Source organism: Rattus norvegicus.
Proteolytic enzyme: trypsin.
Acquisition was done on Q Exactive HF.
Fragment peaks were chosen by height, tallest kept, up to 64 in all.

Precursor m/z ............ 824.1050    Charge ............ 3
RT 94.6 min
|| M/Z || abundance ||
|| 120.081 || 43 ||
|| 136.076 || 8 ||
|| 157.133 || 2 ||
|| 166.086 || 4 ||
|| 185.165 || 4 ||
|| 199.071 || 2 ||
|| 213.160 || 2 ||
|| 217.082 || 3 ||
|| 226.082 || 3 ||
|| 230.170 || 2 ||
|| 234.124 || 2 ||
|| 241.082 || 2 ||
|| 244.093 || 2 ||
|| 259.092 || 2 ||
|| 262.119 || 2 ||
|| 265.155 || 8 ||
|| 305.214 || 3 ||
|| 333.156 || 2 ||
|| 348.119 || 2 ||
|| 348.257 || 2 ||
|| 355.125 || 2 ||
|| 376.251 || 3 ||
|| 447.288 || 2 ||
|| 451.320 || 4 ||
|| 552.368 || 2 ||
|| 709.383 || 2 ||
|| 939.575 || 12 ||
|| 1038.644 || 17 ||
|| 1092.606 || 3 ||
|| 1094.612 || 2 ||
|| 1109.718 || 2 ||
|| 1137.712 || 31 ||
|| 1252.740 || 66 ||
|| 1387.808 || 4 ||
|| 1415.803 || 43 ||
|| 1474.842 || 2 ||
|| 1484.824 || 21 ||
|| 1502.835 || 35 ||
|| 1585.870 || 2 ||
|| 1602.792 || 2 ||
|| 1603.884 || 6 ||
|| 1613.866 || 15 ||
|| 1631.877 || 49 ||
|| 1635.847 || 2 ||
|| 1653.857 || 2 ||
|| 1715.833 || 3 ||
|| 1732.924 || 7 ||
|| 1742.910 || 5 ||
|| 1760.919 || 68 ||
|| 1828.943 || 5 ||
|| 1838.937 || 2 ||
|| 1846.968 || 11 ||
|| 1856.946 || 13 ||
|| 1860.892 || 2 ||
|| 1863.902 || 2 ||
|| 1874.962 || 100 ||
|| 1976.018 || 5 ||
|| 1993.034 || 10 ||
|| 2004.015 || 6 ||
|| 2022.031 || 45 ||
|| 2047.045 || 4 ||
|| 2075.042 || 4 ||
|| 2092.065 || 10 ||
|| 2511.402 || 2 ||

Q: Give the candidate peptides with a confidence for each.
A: (tmtpro)-SK(tmtpro)DVVDYSEENFAIVF
Posterior probability: 0.99

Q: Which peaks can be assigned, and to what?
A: 120.081 (F immonium), 136.076 (Y immonium), 166.086 (y1), 185.165 (internal IV-CO), 199.071 (internal SE-H2O), 213.160 (internal IV), 217.082 (internal SE), 226.082 (internal EN-H2O), 234.124 (internal NF-CO), 241.082 (internal EE-H2O), 244.093 (internal EN), 259.092 (internal EE), 262.119 (internal NF), 265.155 (y2), 305.214 (cleaved tag), 333.156 (internal NFA), 939.575 (b3), 1038.644 (b4), 1109.718 (a5), 1137.712 (b5), 1252.740 (b6), 1387.808 (a7), 1415.803 (b7), 1474.842 (a8), 1484.824 (b8-H2O), 1502.835 (b8), 1603.884 (a9), 1613.866 (b9-H2O), 1631.877 (b9), 1732.924 (a10), 1742.910 (b10-H2O), 1760.919 (b10), 1846.968 (a11), 1856.946 (b11-H2O), 1874.962 (b11), 2004.015 (b12-H2O), 2022.031 (b12), 2075.042 (b13-H2O)

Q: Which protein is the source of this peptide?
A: V-type proton ATPase subunit B, brain isoform (Atp6v1b2, P62815), residues 216 to 231.

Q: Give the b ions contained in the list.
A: b3, b4, b5, b6, b7, b8, b9, b10, b11 and b12.